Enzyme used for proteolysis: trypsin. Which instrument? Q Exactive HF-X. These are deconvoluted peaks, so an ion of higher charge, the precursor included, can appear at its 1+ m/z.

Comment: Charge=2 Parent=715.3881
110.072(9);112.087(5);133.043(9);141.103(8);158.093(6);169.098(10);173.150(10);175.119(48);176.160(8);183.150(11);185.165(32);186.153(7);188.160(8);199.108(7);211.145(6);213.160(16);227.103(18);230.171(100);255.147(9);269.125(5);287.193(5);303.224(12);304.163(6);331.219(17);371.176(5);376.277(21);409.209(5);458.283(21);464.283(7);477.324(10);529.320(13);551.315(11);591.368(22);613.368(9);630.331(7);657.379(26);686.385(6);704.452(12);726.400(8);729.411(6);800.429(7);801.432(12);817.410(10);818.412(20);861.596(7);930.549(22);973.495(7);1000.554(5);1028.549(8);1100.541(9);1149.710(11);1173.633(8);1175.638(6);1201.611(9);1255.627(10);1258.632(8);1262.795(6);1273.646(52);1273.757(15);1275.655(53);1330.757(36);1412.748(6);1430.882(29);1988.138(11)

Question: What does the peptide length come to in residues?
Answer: 9 amino acid residues.

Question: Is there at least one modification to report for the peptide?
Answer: Yes: a TMT 6/10/11-plex tag on the N-terminus, succinylation on K1 and carbamidomethylation on C4.

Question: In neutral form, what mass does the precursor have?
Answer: That works out to 1428.762 Da: (m/z − 1.00728) × 2.

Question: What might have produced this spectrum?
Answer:
- (+229.16)-K(+100.02)AQC(+57.02)PIVER (0.90)

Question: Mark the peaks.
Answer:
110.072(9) none;112.087(5) imm. R-NH3;133.043(9) imm. C(cam);141.103(8) none;158.093(6) y1-NH3;169.098(10) none;173.150(10) none;175.119(48) y1;176.160(8) none;183.150(11) none;185.165(32) none;186.153(7) none;188.160(8) none;199.108(7) none;211.145(6) none;213.160(16) none;227.103(18) none;230.171(100) cleaved tag;255.147(9) none;269.125(5) none;287.193(5) none;303.224(12) none;304.163(6) y2;331.219(17) none;371.176(5) none;376.277(21) none;409.209(5) b4 2+;458.283(21) b1;464.283(7) none;477.324(10) none;529.320(13) b2;551.315(11) none;591.368(22) none;613.368(9) y5;630.331(7) none;657.379(26) b3;686.385(6) none;704.452(12) none;726.400(8) none;729.411(6) none;800.429(7) none;801.432(12) none;817.410(10) b4;818.412(20) none;861.596(7) none;930.549(22) none;973.495(7) none;1000.554(5) none;1028.549(8) none;1100.541(9) none;1149.710(11) none;1173.633(8) none;1175.638(6) none;1201.611(9) none;1255.627(10) none;1258.632(8) none;1262.795(6) none;1273.646(52) none;1273.757(15) none;1275.655(53) none;1330.757(36) none;1412.748(6) none;1430.882(29) none;1988.138(11) none